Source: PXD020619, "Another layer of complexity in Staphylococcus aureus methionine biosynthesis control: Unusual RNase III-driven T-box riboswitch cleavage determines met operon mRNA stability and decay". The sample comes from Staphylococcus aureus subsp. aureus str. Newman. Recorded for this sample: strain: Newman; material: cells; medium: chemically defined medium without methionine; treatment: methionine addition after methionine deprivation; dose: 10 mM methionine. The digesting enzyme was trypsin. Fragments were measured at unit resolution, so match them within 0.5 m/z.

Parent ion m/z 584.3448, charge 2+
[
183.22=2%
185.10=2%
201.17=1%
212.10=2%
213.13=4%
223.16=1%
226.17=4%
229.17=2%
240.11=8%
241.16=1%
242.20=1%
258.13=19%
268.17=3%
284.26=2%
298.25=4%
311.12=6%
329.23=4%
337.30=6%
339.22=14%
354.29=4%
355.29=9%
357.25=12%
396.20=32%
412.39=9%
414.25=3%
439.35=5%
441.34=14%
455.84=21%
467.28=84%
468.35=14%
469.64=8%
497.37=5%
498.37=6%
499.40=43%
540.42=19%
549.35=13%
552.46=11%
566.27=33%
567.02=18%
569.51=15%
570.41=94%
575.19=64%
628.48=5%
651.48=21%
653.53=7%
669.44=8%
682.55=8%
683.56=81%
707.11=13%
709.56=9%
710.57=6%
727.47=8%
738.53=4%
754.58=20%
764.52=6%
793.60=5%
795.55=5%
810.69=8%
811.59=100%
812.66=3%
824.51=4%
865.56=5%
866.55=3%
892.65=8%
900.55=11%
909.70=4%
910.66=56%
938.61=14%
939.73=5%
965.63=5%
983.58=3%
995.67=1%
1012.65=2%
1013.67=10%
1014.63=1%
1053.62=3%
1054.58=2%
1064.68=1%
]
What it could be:
- TGVVGTIVSAQK(+8) (99%)
Modifications: a heavy SILAC label on K12 | Calculated mass: 1166.6750 Da | Mass error: +0.0 ppm | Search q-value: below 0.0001 | Protein: Uncharacterized protein (NWMN_2035, A0A0H3KE56) | Residues: 205-216 | Species: Staphylococcus aureus | Precursor neutral mass: 1166.675 Da
Explained peaks: b3-18 = 240.11, b3 = 258.13, a4 = 329.23, y3-17 = 337.30, b4-18 = 339.22, y3 = 354.29, b4 = 357.25, b5 = 414.25, y4 = 441.34, y9^2 = 455.84, b6-18 = 497.37, y5 = 540.42, parent-18^2 = 575.19, b7 = 628.48, y6 = 653.53, b8-18 = 709.56, b8 = 727.47, y7 = 754.58, y8-18 = 793.60, y8 = 811.59, y8 M+1 = 812.66, y9-18 = 892.65, y9 = 910.66, b11-18 = 995.67, b11 = 1013.67, b11 M+1 = 1014.63